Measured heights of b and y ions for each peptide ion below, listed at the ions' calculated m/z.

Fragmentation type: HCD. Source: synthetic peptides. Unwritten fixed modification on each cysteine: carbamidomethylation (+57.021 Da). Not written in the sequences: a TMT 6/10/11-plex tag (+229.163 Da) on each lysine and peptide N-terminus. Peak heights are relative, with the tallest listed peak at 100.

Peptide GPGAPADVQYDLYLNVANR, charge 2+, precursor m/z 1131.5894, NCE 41
175.119	55	y1
287.192	100	b1
289.162	11	y2
360.199	21	y3
384.244	10	b2
441.266	91	b3
459.267	17	y4
512.303	99	b4
573.310	12	y5
609.356	4	b5
680.393	10	b6
686.394	10	y6
795.420	56	b7
849.458	7	y7
894.488	16	b8
962.542	51	y8
1022.547	9	b9
1077.569	5	y9
1185.610	1	b10
1240.632	4	y10
1300.637	6	b11
1368.691	2	y11
1467.759	3	y12

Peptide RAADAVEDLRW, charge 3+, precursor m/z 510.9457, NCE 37
193.639	4	b1 2+
205.097	2	y1
229.158	2	b2 2+
264.676	2	b3 2+
322.190	70	b4 2+
357.708	12	b5 2+
361.198	3	y2
407.243	10	b6 2+
471.764	14	b7 2+
474.282	55	y3
528.346	2	b3
529.277	100	b8 2+
585.819	3	b9 2+
589.309	7	y4
643.372	9	b4
714.410	8	b5
718.352	15	y5
813.478	4	b6
817.420	7	y6
888.457	17	y7
942.521	1	b7
1003.484	1	y8
1057.548	4	b8
1145.559	1	y10

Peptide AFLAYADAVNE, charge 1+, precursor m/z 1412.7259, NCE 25
262.103	1	y2
301.207	9	b1
448.276	18	b2
561.360	38	b3
618.273	1	y6
632.397	64	b4
781.336	3	y7
795.460	64	b5
852.373	2	y8
866.497	55	b6
965.457	2	y9
981.524	98	b7
1052.561	77	b8
1112.526	2	y10
1151.630	100	b9
1265.673	23	b10

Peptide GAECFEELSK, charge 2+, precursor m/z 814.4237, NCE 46
287.192	97	b1
358.229	80	b2
376.276	47	y1
463.308	46	y2
487.271	100	b3
576.392	20	y3
647.302	74	b4
705.434	9	y4
794.370	26	b5
834.477	5	y5
923.413	38	b6
981.545	2	y6
1052.456	18	b7
1165.540	1	b8